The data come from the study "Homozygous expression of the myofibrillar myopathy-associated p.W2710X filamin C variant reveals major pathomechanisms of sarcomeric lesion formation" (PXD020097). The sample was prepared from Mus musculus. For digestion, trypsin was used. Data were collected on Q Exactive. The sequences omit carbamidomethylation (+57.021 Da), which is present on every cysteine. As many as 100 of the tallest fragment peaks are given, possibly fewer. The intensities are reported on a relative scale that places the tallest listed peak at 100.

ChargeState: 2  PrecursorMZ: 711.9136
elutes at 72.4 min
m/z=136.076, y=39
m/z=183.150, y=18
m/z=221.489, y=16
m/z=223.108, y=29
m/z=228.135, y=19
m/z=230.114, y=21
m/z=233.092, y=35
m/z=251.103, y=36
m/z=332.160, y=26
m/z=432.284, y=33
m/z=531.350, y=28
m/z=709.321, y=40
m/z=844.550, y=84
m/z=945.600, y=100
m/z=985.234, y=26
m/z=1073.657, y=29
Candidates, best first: {"YSVQTSLIVATLK": "high"}
PTMs: none; Molecular formula: C65H111N15O20; Monoisotopic mass: 1421.8130 Da; Share of listed intensity explained: 83%; Bond coverage: 6 of 12; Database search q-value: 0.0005; Source protein: Ryanodine receptor 1 (Ryr1, E9PZQ0); Position in protein: 3504-3516; Residues whose order the peaks leave open: Y1-S2, S6-I8, A10-K13
Annotated peaks: y4 = 432.284, y5 +V = 531.350, y8 +SLI = 844.550, y9 +T = 945.600, y10 +Q = 1073.657, b2 +YS = 251.103, b2-H2O = 233.092, b3-H2O = 332.160, a2 = 223.108, internal VQ = 228.135, internal QT = 230.114, imm. Y = 136.076